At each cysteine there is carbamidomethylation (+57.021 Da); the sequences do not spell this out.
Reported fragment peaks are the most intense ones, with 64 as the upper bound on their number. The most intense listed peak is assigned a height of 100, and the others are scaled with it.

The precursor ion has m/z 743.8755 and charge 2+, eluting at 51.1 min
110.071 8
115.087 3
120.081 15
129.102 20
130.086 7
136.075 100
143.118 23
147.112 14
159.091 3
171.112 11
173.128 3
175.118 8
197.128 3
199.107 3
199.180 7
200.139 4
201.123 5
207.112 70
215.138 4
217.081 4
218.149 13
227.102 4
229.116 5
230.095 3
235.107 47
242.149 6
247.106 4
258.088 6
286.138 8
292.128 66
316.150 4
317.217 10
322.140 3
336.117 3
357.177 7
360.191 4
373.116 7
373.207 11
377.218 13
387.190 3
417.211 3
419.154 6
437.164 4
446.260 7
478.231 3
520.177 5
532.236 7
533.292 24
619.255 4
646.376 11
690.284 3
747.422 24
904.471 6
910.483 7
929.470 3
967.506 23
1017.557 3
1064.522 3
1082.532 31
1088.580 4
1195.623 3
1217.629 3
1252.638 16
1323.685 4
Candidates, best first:
* YAGLDGYTISEVAK [0.99]
Molecular formula: C67H103N15O23; Monoisotopic mass: 1485.7351 Da; Precursor mass error: +0.9 ppm; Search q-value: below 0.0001; Observed mass: 1485.736 Da; Order not fixed by the main ion series: none
Fragment ions: 129.102 (y1-H2O), 130.086 (y1-NH3), 136.075 (immonium Y), 143.118 (internal GL-CO), 147.112 (y1), 171.112 (internal GL), 197.128 (internal TI-H2O), 200.139 (y2-H2O), 201.123 (y2-NH3), 207.112 (a2), 215.138 (internal TI), 217.081 (internal SE), 218.149 (y2), 229.116 (internal LD), 235.107 (b2), 242.149 (internal AGL), 286.138 (internal GLD), 292.128 (b3), 316.150 (internal SEV), 317.217 (y3), 322.140 (internal GYT), 336.117 (internal DGY), 357.177 (internal AGLD), 387.190 (internal SEVA), 437.164 (internal DGYT), 446.260 (y4), 533.292 (y5), 646.376 (y6), 747.422 (y7), 910.483 (y8), 967.506 (y9), 1064.522 (y10-H2O), 1082.532 (y10), 1195.623 (y11), 1252.638 (y12), 1323.685 (y13)

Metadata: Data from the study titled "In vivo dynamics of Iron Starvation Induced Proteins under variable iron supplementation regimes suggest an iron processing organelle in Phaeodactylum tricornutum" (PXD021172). Origin (species): Phaeodactylum tricornutum. Experimental condition: material: cells. The proteins had been digested by trypsin. Instrument = Q Exactive Plus.